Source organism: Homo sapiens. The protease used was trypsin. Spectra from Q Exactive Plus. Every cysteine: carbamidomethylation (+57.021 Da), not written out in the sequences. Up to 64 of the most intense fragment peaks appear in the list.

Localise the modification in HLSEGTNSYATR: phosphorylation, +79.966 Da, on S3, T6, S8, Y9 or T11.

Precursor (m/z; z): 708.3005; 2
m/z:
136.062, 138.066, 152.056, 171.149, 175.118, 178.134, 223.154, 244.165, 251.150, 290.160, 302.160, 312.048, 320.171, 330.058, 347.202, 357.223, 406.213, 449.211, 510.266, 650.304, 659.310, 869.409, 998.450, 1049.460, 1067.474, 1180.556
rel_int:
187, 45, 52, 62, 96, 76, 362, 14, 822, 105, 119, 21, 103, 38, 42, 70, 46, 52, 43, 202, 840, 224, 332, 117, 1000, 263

The observation of y(8)+ at 869.409 and y(9)+ at 998.450 is consistent with S3 and inconsistent with T6. The evidence from y(8)+ at 869.409 and y(9)+ at 998.450 fits S3 and not S8. It is S3, and not Y9, that fits y(4)+ at 510.266, y(8)+ at 869.409 and y(9)+ at 998.450. Answer: S3 (HLS[Phospho]EGTNSYATR).

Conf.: confident, 99%
What each peak is: y(1)+ 175.12, a(2)+ 223.15, b(2)+ 251.15, b(3)-H3PO4+ 320.17, y(3)+ 347.20, b(4)-H3PO4+ 449.21, y(4)+ 510.27, precursor-H3PO4++ 659.31, y(8)+ 869.41, y(9)+ 998.45, y(10)-H3PO4+ 1067.47, y(11)-H3PO4+ 1180.56